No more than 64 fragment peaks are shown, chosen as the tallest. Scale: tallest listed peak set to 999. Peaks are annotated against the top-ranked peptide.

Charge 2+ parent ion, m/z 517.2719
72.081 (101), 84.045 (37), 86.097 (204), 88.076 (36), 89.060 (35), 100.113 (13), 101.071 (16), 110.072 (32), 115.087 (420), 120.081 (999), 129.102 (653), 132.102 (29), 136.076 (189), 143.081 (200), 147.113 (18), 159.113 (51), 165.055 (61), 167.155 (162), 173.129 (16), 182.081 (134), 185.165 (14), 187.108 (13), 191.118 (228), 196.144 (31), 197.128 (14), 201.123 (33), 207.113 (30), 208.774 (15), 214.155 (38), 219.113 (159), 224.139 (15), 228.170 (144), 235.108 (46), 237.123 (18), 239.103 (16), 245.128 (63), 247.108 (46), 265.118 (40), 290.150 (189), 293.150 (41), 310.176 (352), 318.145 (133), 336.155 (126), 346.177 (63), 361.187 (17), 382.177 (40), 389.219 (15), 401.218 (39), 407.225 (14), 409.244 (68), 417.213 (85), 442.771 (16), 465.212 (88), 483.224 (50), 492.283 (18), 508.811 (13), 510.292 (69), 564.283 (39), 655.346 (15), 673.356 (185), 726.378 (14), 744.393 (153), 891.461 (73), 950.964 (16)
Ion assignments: 182.081 is y1 +Y | 310.176 is y2 +K | 409.244 is y3 +V | 510.292 is y4 +T | 673.356 is y5 +Y | 744.393 is y6 +A | 891.461 is y7 +F | 143.081 is b2 +AA | 290.150 is b3 +F | 361.187 is b4 +A | 293.150 is y2-NH3 | 492.283 is y4-H2O | 655.346 is y5-H2O | 726.378 is y6-H2O | 115.087 is a2 | 173.129 is TV-CO internal | 191.118 is AF-CO internal | 201.123 is TV internal | 207.113 is AY-CO internal | 219.113 is AF internal | 228.170 is VK internal | 235.108 is AY internal | 237.123 is YT-CO internal | 247.108 is YT-H2O internal | 265.118 is YT internal | 318.145 is AYT-H2O internal | 336.155 is AYT internal | 382.177 is FAY internal | 483.224 is FAYT internal | 72.081 is V immonium | 120.081 is F immonium | 136.076 is Y immonium
ID: AAFAYTVKY
Confidence: confident
Alternative assignments: none in contention
Mods: none | Theoretical neutral mass: 1032.5280 Da | Precursor mass error: +1.2 ppm | Share of listed intensity explained: 69% | Bond coverage: 7 of 8 | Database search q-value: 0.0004 | Protein: Ubiquitin-conjugating enzyme E2 J2 (UBE2J2, Q8N2K1)

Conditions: The material is from Homo sapiens. The sample: material: ovarian tumor tissue; clinical group: high-grade serous ovarian carcinoma; extract: MHC class I immunoprecipitated peptides (W6/32). The analysis was done without digesting the sample with a protease. Mass spectrometer: Q Exactive HF.